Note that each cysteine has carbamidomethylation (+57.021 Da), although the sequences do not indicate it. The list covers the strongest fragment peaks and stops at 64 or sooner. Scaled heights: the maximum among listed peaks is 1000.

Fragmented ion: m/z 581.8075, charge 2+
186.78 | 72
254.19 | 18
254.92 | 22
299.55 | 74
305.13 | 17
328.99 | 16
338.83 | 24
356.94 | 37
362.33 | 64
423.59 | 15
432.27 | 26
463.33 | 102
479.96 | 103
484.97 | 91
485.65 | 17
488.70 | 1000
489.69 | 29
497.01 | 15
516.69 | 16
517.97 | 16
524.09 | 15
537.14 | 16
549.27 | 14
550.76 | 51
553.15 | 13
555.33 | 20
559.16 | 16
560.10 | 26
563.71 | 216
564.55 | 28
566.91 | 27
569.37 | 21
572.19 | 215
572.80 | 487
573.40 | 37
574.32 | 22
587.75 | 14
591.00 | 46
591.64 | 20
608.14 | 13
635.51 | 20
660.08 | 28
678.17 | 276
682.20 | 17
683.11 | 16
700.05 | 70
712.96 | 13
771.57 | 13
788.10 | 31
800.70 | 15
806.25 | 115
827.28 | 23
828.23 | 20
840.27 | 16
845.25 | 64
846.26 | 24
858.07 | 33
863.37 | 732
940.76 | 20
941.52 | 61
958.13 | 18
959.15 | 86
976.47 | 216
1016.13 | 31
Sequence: SVIGQSQTGTGK [99%]
Calculated monoisotopic mass: 1161.5990 Da | Precursor error: +1.3 ppm | Share of listed intensity explained: 73% | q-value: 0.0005 | Protein: DEAD-box ATP-dependent RNA helicase CshB (cshB, A0A2T5ILC8) | Protein positions: 40-51 | Observed mass: 1161.600 Da | Residues whose order the peaks leave open: S1-V2, T8-G9
Fragment annotation: 488.70 (y10(2+)) | 863.37 (y9) | 572.80 (p-18(2+)) | 678.17 (y7) | 976.47 (y10) | 572.19 (b6) | 806.25 (y8) | 463.33 (y5) | 484.97 (b5) | 959.15 (b10) | 700.05 (b7) | 845.25 (y9-18) | 591.00 (y6) | 356.94 (b4) | 858.07 (b9) | 788.10 (y8-18) | 1016.13 (b11) | 660.08 (y7-18) | 432.27 (y9(2+))

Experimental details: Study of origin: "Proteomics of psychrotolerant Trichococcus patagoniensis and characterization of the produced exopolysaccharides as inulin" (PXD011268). Sample species: Trichococcus patagoniensis. The sample: strain: DSM 18806T; material: cells; treatment: growth at 30 °C; extract: French press lysate, in-gel tryptic digest; fraction: gel slice b. The protease here was trypsin. Instrument: LTQ Orbitrap; fragmentation: CID. Fragment tolerance: 0.5 m/z.